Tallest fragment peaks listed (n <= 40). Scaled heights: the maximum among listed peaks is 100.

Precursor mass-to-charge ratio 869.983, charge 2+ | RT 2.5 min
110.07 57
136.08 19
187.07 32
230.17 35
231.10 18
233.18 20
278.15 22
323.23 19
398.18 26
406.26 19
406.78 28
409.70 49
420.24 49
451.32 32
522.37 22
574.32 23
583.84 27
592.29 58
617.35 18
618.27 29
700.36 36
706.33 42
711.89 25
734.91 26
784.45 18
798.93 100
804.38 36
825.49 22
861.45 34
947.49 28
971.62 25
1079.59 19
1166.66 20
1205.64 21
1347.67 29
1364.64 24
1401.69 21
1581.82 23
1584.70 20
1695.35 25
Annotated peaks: 451.32 [y1 +K[+304.2071]], 420.24 [b1 +[+304.2071]-N[+0.9840]], 592.29 [b3 +GD], 706.33 [b4 +N], 947.49 [b6 +IQ]
Rank 1: [+304.2071]-N[+0.9840]GDNIQQNVK[+304.2071] [very strong, 99%]
Elemental formula: C61[13C]14H125N17[15N]4O25
Theoretical neutral mass: 1737.9507 Da
Intensity explained: 17%
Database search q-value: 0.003
Protein match: High affinity cAMP-specific and IBMX-insensitive 3',5'-cyclic phosphodiesterase 8A (PDE8A, O60658)
Taxon: Homo sapiens
Precursor neutral mass: 1737.951 Da

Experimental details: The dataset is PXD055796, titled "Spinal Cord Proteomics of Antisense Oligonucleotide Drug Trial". Sample origin: Homo sapiens. The sample: run type: fraction series; material: spinal cord tissue; extract: high-pH reversed-phase peptide fraction; fraction: 56. Protease used: trypsin. Instrument and fragmentation method: Orbitrap Astral, HCD.